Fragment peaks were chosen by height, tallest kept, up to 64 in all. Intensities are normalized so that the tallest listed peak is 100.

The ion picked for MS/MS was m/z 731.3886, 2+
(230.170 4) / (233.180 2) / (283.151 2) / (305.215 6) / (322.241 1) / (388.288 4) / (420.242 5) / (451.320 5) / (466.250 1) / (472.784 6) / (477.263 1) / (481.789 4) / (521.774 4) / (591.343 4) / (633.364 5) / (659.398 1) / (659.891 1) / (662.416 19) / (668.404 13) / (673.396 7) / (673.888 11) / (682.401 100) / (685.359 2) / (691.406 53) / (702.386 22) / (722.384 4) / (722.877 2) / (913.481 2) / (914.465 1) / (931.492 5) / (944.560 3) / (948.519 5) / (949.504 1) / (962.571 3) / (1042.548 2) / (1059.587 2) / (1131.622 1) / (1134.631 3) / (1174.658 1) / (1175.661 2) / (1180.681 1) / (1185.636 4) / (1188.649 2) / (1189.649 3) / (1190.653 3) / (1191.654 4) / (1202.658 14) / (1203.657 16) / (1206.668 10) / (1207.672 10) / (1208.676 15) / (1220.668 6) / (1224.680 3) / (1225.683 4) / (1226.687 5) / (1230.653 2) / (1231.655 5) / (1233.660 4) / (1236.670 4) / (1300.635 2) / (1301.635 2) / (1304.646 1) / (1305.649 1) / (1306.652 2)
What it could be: {"(tmtpro)-DGRS(ph)PNK(tmtpro)": "99%"}
Modified residues: a TMTpro tag on the N-terminus, phosphorylation on S4 and a TMTpro tag on K7
Chemical formula: C46[13C]14H103N14[15N]4O21P
Monoisotopic mass: 1460.7634 Da
Mass error: -0.5 ppm
Matched intensity: 41%
Backbone bonds with an ion: 5 of 6
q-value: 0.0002
Ions assigned: 682.401 [prec-98^2]; 702.386 [b4-98]; 662.416 [y3]; 305.215 [intact tag]; 472.784 [y6-98^2]; 420.242 [b1]; 633.364 [b3]; 451.320 [y1]; 521.774 [y6^2]; 722.384 [prec-18^2]; 944.560 [y6-98]; 913.481 [b6-98]; 722.877 [prec-17^2]; 477.263 [b2]

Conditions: The sample under study is from Mus musculus. Cells lysed in urea buffer, reduced, alkylated, digested with LysC and trypsin, TMTpro 16-plex labelled and pooled. Phosphopeptides enriched by sequential metal oxide affinity chromatography (SMOAC), basic reversed-phase fractionated, analysed on an Orbitrap Eclipse with HCD MS2 or SPS MS3. Recorded for this sample: material: bone marrow-derived macrophages. The digesting enzyme was trypsin. The measurements used Orbitrap Eclipse as the mass spectrometer and HCD for fragmentation.